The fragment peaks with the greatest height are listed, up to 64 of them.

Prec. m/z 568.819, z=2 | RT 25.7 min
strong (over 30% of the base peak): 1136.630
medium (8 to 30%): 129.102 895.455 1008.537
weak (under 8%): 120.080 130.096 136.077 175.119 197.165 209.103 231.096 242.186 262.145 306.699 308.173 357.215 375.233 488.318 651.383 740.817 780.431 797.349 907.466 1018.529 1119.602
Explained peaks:
175.119 y1
375.233 y3
488.318 y4
651.383 y5
780.431 y6
895.455 y7
1008.537 y8
242.186 b2
357.215 b3
1136.630 prec
136.077 imm(Y)
Sequences that fit:
* KLDEYLLSR | 0.99
Mods: none; Formula: C51H85N13O16; Calculated mass: 1135.6237 Da; Share of listed intensity explained: 80%; Bond coverage: 7 of 8; From protein: Elongation factor 1-delta-like isoform X1 (E5676_scaffold248G004630, A0A5A7UL72); Protein's organism: Cucumis melo; Residues whose order the peaks leave open: L7-S8

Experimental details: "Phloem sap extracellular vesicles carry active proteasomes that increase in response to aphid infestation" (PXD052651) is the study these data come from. Sample origin: Cucumis melo var. momordica. Sample details: material: phloem sap extracellular vesicles. The enzyme used for digestion was trypsin. These spectra were measured on TripleTOF 5600.